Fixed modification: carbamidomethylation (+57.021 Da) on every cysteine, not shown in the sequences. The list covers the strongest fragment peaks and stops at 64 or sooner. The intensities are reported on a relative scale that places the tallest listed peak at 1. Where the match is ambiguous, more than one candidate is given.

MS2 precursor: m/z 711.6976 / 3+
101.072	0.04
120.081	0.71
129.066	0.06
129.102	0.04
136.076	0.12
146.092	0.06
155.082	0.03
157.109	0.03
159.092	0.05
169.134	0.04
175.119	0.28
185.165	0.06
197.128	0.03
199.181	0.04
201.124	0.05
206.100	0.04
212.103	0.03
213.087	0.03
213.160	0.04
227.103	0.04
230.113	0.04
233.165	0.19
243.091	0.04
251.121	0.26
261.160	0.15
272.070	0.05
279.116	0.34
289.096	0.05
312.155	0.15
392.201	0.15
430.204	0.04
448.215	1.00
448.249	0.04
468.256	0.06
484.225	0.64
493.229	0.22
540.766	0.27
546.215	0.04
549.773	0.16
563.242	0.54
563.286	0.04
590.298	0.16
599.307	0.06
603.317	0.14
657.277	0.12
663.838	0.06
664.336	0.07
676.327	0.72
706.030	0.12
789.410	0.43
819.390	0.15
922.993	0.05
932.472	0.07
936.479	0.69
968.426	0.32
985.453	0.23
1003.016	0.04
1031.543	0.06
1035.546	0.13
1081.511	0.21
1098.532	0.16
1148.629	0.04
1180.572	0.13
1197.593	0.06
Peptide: no confident match

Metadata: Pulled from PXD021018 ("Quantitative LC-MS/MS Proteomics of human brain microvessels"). Source species: Homo sapiens. Label-free quantitative proteomics of microvessels isolated from human brain samples to measure drug-metabolizing enzymes, transporters and other proteins for use in physiologically based pharmacokinetic models. The samples are individual donor brains. Proteolysis: trypsin. Instrument: Q Exactive HF (fragmentation by HCD).